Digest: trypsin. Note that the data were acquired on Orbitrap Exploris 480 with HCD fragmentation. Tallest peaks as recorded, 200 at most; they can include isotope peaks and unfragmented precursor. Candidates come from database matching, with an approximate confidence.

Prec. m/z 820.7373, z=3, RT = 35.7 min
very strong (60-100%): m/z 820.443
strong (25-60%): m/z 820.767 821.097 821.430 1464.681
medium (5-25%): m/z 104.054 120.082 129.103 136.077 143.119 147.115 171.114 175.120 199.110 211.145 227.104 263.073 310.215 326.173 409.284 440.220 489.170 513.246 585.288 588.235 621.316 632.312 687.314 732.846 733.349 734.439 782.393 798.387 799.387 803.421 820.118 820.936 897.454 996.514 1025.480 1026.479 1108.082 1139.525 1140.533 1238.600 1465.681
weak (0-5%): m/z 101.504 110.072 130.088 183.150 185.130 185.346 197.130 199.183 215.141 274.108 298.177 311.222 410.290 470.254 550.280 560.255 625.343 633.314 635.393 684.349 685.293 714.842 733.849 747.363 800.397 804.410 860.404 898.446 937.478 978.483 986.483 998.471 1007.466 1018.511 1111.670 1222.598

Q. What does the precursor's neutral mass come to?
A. In daltons, 2459.190, from (m/z − 1.00728) × 3.

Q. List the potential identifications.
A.
1. M[Oxidation]DPEVPLVVPEVNPEDVDWHK (0.99)

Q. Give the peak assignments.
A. 147.115 y1, 470.254 y3, 585.288 y4, 684.349 y5, 1025.480 y8, 513.246 y8 2+, 1139.525 y9, 1238.600 y10, 1464.681 y12, 732.846 y12 2+, 782.393 y13 2+, 263.073 b2, 489.170 b4, 588.235 b5, 685.293 b6, 798.387 b7, 897.454 b8, 996.514 b9, 1222.598 b11, 129.103 y1-H2O, 130.088 y1-NH3, 1007.466 y8-H2O, 978.483 b9-H2O, 183.150 internal PL-CO, 197.130 internal VP, 199.110 internal PE-CO, 211.145 internal PL, 227.104 internal PE, 310.215 internal VPL, 326.173 internal PEV, 409.284 internal VPLV, 440.220 internal PEVN, 104.054 imm(M), 110.072 imm(H), 410.290 internal VPLV isotope, 733.349 y12 2+ isotope, 733.849 y12 2+ 2nd isotope, 799.387 b7 isotope, 800.397 b7 2nd isotope, 1026.479 y8 isotope, 1140.533 y9 isotope, 1465.681 y12 isotope

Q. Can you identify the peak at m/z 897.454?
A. Peak m/z 897.454 -> b8: the first 8 residues (MDPEVPLV), charge 1+.

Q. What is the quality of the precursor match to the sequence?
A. We calculate m/z 820.7299, so the error is +9.0 ppm.